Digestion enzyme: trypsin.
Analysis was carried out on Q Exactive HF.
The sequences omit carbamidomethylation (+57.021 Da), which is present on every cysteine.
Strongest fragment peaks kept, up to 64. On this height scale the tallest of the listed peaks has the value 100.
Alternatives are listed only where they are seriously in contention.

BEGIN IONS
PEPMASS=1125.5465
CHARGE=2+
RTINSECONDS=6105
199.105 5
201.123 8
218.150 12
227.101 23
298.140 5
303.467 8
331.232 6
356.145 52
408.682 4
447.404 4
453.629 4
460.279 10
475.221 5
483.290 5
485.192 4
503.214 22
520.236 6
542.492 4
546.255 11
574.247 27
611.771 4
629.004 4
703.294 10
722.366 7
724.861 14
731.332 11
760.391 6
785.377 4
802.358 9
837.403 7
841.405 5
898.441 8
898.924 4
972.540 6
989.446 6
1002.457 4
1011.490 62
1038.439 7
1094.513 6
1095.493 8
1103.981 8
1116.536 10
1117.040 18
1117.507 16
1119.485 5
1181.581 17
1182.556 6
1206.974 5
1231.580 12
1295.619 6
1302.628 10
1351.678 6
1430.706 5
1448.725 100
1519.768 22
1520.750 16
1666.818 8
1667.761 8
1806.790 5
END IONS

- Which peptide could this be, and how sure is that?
  EVPEEFAPGISKEDFDEIAK - 99%

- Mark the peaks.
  [(201.123, "a_2"), (218.150, "y_2"), (227.101, "int(PE)"), (331.232, "y_3"), (356.145, "int(PEE)"), (460.279, "y_4"), (483.290, "int(PGISK)"), (503.214, "int(PEEF)"), (520.236, "int(KEDF)"), (574.247, "int(PEEFA)"), (722.366, "y_6"), (724.861, "y_13^2"), (731.332, "b_6"), (760.391, "y_14^2"), (802.358, "b_7"), (837.403, "y_7"), (898.441, "y_16^2"), (1011.490, "y_18^2"), (1116.536, "parent-H2O^2"), (1117.040, "parent-NH3^2"), (1181.581, "y_10"), (1351.678, "y_12"), (1430.706, "y_13-H2O"), (1448.725, "y_13"), (1519.768, "y_14"), (1666.818, "y_15")]

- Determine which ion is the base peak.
  At m/z 1448.725 the ion is y_13, which denotes the last 13 residues (PGISKEDFDEIAK), charge 1+.

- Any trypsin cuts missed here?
  1, C-terminal to K12.